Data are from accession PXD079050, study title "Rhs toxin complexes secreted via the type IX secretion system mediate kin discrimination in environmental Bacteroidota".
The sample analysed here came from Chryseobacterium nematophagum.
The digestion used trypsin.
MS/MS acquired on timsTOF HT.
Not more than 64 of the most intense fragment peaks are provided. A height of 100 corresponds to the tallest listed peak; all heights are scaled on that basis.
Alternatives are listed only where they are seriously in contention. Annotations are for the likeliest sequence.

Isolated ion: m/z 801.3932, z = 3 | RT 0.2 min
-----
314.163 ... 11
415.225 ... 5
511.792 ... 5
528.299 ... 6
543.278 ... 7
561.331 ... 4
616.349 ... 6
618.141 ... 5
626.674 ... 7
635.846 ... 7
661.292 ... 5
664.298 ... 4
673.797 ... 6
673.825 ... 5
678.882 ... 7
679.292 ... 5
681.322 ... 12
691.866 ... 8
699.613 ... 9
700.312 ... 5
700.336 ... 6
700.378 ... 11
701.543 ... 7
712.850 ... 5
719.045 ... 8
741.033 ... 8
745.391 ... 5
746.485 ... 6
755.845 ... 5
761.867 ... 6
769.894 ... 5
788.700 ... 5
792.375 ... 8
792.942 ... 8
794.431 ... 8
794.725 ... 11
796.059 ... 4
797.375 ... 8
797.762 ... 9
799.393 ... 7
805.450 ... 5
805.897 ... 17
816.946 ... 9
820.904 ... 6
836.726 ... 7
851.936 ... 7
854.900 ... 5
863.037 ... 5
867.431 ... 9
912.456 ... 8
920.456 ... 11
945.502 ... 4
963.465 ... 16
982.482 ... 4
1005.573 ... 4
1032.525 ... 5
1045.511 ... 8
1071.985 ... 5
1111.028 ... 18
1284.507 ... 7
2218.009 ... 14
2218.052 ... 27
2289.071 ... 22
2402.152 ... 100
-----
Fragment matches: 1045.511 y9; 805.897 y14^2; 963.465 y17^2; 2218.052 y19; 2289.071 y20; 679.292 b6; 792.375 b7; 700.312 y6-H2O; 797.375 y14-NH3^2; 661.292 b6-H2O; 2402.152 prec
Candidate: LAEYSDIVLDTHVDIEAC[Carbamidomethyl]PNK (0.90)
Elemental formula: C104H164N26O37S
Precursor mass error: +4.4 ppm
Backbone bonds with an ion: 6 of 20
Precursor neutral mass: 2401.158 Da